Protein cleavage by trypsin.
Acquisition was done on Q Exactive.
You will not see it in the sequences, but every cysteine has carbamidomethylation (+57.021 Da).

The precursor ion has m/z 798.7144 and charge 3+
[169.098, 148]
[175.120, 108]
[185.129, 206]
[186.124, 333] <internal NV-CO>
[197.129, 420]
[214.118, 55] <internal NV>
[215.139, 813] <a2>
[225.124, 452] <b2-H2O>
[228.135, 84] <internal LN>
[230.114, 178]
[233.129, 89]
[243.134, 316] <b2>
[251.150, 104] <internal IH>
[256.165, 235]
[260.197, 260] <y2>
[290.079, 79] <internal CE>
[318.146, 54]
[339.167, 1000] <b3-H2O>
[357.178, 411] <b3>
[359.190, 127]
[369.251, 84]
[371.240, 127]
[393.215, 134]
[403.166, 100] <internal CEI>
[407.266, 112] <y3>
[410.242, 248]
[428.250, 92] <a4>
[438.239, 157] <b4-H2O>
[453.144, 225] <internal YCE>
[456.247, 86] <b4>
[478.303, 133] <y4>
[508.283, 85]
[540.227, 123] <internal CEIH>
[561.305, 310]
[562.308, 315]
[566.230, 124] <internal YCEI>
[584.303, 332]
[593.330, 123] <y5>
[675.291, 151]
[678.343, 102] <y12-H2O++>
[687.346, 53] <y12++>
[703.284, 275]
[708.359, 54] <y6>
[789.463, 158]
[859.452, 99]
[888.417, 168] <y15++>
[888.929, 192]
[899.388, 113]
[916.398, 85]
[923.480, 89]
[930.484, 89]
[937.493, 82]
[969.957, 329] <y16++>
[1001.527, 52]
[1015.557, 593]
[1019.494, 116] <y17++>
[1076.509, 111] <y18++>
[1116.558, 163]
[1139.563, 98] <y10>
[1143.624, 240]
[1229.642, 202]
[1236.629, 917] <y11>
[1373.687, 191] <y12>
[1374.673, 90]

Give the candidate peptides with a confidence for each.
ELNVYCEIHPFNAVDDAFLK (0.90)
Looks chimeric with: TQYSFSANPAALGAPEGFTIPVR/3 at m/z 798.74, with 175.120 = y1 | 230.114 = b2 | 371.240 = y3 | 789.463 = y7 | 899.388 = b8 | 1015.557 = y9 | 1143.624 = y11